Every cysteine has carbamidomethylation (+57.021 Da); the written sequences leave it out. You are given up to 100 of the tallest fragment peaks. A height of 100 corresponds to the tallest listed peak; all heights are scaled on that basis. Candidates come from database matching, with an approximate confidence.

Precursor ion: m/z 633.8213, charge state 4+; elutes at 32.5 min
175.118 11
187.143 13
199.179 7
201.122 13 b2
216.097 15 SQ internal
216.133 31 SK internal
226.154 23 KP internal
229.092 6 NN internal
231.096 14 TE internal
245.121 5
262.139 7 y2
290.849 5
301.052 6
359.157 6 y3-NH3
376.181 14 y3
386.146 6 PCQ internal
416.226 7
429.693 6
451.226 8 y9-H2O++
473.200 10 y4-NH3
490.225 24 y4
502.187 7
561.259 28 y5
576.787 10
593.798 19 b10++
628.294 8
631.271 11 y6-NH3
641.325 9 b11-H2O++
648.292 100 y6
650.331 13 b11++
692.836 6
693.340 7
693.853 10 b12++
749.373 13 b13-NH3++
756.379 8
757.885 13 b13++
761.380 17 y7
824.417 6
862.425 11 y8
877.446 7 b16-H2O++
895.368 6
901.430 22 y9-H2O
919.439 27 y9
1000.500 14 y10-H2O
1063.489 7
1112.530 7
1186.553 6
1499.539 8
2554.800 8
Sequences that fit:
- LSKPCQNKTEISQVGTISANNDK: 99%
Mods: only the fixed ones | Chemical formula: C104H178N32O39S | Calculated monoisotopic mass: 2531.2650 Da | Mass error: -3.5 ppm | Backbone bonds with an ion: 13 of 22 | Precursor neutral mass: 2531.256 Da | Order not fixed by the main ion series: L1-S2, K3-E10, D22-K23

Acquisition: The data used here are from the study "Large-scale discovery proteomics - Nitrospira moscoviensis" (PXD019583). Organism: Nitrospira moscoviensis. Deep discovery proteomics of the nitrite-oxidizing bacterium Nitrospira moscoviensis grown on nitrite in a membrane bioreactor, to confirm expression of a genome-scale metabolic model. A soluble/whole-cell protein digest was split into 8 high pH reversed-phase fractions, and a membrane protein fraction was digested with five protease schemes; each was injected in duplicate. The peptides result from digestion with trypsin. Instrument: Q Exactive.